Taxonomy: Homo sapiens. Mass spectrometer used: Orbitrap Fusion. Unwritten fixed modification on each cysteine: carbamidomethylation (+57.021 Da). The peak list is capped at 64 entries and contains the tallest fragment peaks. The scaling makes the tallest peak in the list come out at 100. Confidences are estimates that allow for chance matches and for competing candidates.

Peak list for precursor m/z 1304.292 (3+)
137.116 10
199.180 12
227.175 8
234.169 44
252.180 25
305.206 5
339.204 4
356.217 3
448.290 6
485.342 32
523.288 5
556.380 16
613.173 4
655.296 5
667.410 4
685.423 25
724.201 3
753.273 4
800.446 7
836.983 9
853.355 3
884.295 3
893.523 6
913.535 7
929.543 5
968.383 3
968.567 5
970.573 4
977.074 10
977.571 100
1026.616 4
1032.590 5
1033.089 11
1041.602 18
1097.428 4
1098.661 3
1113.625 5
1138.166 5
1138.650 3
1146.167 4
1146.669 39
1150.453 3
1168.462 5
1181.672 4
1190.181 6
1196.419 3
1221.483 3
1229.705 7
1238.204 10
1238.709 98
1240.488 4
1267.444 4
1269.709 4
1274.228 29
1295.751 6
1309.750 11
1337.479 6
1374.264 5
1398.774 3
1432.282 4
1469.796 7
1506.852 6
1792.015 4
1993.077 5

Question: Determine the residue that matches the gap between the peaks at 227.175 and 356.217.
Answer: Gap: 129.042 | Match: glutamate (E) | Residue mass: 129.043

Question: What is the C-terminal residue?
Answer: Residue: lysine (K).

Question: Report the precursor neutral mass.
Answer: The value is 3909.854 Da, the product of (m/z − 1.00728) and 3.

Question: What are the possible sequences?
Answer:
1) LLEDS[+79.9663]DS[+79.9663]EDEAAPSPLQPALR[+10.0083]PNPTAILDEAPK[+8.0142]PK[+8.0142] (0.99)

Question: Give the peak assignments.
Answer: 137.116 = y1-H2O, 199.180 = a2, 227.175 = b2, 234.169 = y2-H2O, 252.180 = y2, 305.206 = internal APK[+8.0142], 339.204 = internal PLQ, 356.217 = b3, 448.290 = internal PALR[+10.0083], 485.342 = y4, 523.288 = internal PSPLQ, 556.380 = y5, 655.296 = b6-H3PO4, 667.410 = y6-H2O, 685.423 = y6, 753.273 = b6, 800.446 = y7, 836.983 = y15++, 893.523 = y16++, 913.535 = y8, 968.567 = y18-H2O++, 977.571 = y18++, 1026.616 = y9, 1032.590 = y19-H2O++, 1033.089 = y19-NH3++, 1041.602 = y19++, 1138.166 = y21-NH3++, 1138.650 = y21-NH3++ iso1, 1146.669 = y21++, 1181.672 = y11-NH3, 1190.181 = y22++, 1229.705 = y23-H2O++, 1238.709 = y23++, 1274.228 = y24++, 1295.751 = y12, 1309.750 = y25++, 1337.479 = b12-H3PO4, 1374.264 = y26++, 1506.852 = y14